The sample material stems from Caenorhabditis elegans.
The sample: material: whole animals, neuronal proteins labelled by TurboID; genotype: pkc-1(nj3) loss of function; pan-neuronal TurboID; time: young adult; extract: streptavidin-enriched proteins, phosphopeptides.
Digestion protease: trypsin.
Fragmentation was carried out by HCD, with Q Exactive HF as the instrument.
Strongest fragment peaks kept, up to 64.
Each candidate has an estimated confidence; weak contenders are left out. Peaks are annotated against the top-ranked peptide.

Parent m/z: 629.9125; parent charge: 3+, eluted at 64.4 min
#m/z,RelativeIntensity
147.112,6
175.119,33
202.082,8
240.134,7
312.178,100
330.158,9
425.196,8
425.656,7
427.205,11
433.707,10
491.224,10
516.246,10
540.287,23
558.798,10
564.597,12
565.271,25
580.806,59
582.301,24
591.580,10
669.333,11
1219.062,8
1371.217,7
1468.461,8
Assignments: 175.119 [y1], 312.178 [y2], 427.205 [y3], 540.287 [y4], 669.333 [y5], 433.707 [y7-98^2], 491.224 [y8-98^2], 582.301 [b5-98]
Hits:
1) QRDS(ph)IEDS(ph)QEIDHR	0.99
Precursor mass error: -2.1 ppm
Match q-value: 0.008
Protein's organism: Caenorhabditis elegans
Neutral mass: 1886.716 Da